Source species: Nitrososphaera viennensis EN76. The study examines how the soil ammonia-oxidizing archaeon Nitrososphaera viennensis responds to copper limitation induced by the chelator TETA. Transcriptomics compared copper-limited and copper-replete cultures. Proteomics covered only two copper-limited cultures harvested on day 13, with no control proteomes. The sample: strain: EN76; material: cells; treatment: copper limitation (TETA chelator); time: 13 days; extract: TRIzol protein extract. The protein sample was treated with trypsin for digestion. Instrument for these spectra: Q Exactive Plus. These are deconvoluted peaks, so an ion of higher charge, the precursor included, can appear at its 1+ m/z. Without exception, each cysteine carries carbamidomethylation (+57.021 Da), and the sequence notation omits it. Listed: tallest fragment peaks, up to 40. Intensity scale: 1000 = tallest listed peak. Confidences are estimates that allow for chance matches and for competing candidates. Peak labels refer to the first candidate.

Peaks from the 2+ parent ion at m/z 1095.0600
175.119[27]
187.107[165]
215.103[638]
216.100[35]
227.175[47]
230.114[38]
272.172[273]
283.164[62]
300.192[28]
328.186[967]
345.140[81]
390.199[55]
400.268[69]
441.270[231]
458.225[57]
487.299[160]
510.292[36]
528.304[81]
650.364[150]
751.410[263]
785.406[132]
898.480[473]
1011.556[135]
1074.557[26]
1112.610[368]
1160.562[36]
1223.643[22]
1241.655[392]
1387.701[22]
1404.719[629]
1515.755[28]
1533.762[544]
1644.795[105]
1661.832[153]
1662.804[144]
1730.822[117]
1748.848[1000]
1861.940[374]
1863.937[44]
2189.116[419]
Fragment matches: {"y1 +R": 175.119, "y2 +P": 272.172, "y3 +K": 400.268, "y4 +S": 487.299, "y5 +Y": 650.364, "y6 +T": 751.410, "y7 +F": 898.480, "y8 +I": 1011.556, "y9 +T": 1112.610, "y10 +E": 1241.655, "y11 +Y": 1404.719, "y12 +E": 1533.762, "y13 +Q": 1661.832, "y14 +S": 1748.848, "y15 +L": 1861.940, "b2 +DV": 215.103, "b3 +I": 328.186, "b4 +L": 441.270, "b5 +S": 528.304, "b7 +QE": 785.406, "y10-H2O": 1223.643, "y11-NH3": 1387.701, "y12-H2O": 1515.755, "y13-NH3": 1644.795, "b5-H2O": 510.292, "a2": 187.107, "a3": 300.192, "parent": 2189.116, "internal-SQ": 216.100, "internal-IL": 227.175, "internal-SQE": 345.140, "internal-LSQE": 458.225}
Best hit: DVILSQEYETIFTYSKPR [firm, 99%]
Elemental formula: C100H153N23O32
Mass error: +0.1 ppm
Protein's organism: Nitrososphaera viennensis
Measured neutral mass: 2188.105 Da
Order taken from the database: D1-V2